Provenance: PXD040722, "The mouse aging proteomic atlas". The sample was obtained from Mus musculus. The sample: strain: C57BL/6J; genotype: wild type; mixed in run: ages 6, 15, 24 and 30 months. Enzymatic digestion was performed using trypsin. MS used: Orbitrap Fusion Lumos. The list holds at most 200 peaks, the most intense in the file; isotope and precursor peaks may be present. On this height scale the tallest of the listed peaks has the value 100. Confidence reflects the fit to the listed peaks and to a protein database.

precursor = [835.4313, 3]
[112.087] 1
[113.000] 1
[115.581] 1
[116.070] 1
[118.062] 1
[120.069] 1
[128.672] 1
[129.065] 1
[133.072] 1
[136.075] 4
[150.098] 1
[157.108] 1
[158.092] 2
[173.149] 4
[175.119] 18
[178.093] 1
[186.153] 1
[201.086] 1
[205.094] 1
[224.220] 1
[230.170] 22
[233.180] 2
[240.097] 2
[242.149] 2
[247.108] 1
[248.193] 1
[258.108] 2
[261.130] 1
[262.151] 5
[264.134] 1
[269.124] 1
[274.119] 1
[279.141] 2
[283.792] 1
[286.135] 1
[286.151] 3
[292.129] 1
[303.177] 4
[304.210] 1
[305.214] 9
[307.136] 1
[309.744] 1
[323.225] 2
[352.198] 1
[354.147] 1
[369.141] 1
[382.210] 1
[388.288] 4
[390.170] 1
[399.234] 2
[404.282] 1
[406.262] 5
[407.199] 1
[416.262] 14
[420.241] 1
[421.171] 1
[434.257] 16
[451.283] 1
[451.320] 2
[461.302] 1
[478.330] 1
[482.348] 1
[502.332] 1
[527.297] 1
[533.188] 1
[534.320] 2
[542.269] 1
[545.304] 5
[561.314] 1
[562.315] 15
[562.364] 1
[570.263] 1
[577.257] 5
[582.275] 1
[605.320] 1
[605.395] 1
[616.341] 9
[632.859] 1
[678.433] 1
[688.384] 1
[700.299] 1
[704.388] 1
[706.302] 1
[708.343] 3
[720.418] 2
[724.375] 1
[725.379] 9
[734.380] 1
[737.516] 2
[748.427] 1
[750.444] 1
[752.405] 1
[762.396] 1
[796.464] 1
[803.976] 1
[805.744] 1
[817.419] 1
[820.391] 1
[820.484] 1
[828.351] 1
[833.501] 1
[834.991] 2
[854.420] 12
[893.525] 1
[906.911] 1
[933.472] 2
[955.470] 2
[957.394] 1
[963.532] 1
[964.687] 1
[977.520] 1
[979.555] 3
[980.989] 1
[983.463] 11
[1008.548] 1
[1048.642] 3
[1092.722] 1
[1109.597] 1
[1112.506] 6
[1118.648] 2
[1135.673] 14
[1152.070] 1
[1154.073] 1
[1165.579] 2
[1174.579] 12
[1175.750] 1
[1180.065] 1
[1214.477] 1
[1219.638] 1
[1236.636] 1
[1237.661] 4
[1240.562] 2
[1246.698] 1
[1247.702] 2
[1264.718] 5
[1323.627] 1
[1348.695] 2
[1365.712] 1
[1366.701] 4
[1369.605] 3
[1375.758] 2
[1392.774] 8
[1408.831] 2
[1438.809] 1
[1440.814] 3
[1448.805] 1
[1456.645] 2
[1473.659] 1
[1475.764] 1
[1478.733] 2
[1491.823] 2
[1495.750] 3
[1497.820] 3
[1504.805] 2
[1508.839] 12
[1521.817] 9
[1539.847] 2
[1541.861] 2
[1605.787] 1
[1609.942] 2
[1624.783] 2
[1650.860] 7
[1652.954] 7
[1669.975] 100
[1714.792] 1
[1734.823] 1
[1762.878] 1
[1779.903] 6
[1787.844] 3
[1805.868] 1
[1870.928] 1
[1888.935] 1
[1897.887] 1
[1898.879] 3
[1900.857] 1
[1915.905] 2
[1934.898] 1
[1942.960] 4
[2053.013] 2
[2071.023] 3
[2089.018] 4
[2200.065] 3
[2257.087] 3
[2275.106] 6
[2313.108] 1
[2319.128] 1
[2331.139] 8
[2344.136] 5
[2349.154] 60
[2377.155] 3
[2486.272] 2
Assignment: (+304.21)-EQYEEEQESK(+304.21)AELQR
Posterior probability: 99%
Formula: C94[13C]14H172N24[15N]4O39; Error: +1.3 ppm; Cleavages seen: 14 of 14; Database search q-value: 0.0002; Organism: Mus musculus; Order not fixed by the main ion series: none
Annotation:
mz,ion
112.087,R-NH3 immonium
136.075,Y immonium
157.108,y_1-H2O
158.092,y_1-NH3
175.119,y_1
286.151,y_2-NH3
303.177,y_2
305.214,tag ion
399.234,y_3-NH3
406.262,a_1
416.262,y_3
421.171,int(QYE)
434.257,b_1
527.297,y_4-H2O
534.320,a_2
545.304,y_4
562.315,b_2
616.341,y_5
632.859,y_8++
688.384,y_9-NH3++
720.418,int(ESK(+304.21)A)
725.379,b_3
752.405,y_10-H2O++
817.419,y_11-NH3++
854.420,b_4
955.470,a_5
983.463,b_5
1048.642,y_6
1112.506,b_6
1118.648,y_7-NH3
1135.673,y_7
1165.579,b_14++
1240.562,b_7
1246.698,y_8-H2O
1264.718,y_8
1369.605,b_8
1375.758,y_9-NH3
1392.774,y_9
1456.645,b_9
1521.817,y_10
1650.860,y_11
1762.878,y_12-NH3
1779.903,y_12
1870.928,b_10-H2O
1888.935,b_10
1942.960,y_13
2053.013,y_14-H2O
2071.023,y_14
2089.018,b_12